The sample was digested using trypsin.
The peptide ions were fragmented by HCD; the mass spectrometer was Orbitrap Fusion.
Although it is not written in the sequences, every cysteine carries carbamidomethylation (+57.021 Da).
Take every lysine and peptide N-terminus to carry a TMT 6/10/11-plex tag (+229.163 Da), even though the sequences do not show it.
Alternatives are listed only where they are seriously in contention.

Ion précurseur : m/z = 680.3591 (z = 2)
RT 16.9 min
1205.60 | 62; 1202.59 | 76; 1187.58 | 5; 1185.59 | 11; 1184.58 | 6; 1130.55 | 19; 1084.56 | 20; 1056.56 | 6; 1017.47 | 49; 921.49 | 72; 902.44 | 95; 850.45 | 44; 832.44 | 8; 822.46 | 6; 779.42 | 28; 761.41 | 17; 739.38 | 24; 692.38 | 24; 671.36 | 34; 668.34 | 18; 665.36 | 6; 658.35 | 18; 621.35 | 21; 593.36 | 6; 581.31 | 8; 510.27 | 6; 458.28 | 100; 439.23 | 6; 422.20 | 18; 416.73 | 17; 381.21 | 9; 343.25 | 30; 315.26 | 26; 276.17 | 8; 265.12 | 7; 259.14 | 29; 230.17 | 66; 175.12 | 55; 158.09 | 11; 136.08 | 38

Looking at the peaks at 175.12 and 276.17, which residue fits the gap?
The match is threonine (T): gap 101.05, residue mass 101.05.

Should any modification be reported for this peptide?
No.

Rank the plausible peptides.
LDYASAAYTR - 99%

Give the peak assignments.
  136.08 immonium Y
  158.09 y_1-17
  175.12 y_1
  230.17 whole tag
  259.14 y_2-17
  265.12 internal-YT
  276.17 y_2
  315.26 a_1
  343.25 b_1
  422.20 y_3-17
  439.23 y_3
  458.28 b_2
  510.27 y_4
  581.31 y_5
  621.35 b_3
  668.34 y_6
  671.36 p-18^2+
  692.38 b_4
  739.38 y_7
  761.41 b_5-18
  779.42 b_5
  822.46 a_6
  832.44 b_6-18
  850.45 b_6
  902.44 y_8
  921.49 b_7
  1017.47 y_9
  1056.56 a_8
  1084.56 b_8

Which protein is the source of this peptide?
Pherophorin domain-containing protein (CHLRE_17g705500v5, A0A2K3CP83), residues 756 to 765.

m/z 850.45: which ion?
m/z 850.45 is b_6: the first 6 residues (LDYASA), charge 1+.

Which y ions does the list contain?
y1, y2, y3, y4, y5, y6, y7, y8 and y9.